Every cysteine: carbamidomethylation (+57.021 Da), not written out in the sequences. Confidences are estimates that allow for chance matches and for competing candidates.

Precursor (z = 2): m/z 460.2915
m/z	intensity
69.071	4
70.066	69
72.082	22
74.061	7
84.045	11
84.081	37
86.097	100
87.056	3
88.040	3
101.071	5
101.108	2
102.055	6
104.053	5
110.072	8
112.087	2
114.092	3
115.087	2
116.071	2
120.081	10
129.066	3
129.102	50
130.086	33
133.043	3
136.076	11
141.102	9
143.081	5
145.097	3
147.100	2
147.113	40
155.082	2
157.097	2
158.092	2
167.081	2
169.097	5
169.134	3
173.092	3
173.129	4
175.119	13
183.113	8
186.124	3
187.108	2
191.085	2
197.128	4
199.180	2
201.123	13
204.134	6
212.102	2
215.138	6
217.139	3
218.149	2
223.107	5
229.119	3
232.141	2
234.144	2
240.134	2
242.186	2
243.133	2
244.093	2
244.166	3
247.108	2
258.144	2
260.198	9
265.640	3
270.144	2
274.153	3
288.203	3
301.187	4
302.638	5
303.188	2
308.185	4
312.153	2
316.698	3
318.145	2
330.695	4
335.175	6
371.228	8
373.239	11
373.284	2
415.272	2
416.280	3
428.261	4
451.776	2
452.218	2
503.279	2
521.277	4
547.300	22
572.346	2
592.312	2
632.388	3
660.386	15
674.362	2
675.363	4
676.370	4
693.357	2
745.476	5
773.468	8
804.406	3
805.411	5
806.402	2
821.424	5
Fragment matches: 84.081 immonium K-NH3, 86.097 immonium L/I, 88.040 immonium D, 101.108 a1, 112.087 immonium R-NH3, 120.081 immonium F, 129.102 y1-H2O, 130.086 y1-NH3, 147.113 y1, 242.186 y2-H2O, 260.198 y2, 265.640 b4-NH3^2, 274.153 b4^2, 330.695 b5^2, 373.284 y3, 451.776 precursor-NH3^2, 547.300 b4, 632.388 a5, 660.386 b5, 745.476 a6, 773.468 b6
Peptide: KRFDILK (0.75)
Likely interfering peptide: EVTASVMGK (2+, m/z 461.24): 204.134 y2, 229.119 b2, 335.175 y3, 521.277 y5, 592.312 y6, 693.357 y7

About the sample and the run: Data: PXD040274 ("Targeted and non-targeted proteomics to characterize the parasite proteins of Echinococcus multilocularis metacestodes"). Species: Echinococcus multilocularis. Sample details: material: metacestode vesicle tissue; method: nanoLC C18, Q Exactive, data-dependent label-free. The protein sample was treated with trypsin for digestion. Dissociation method: HCD.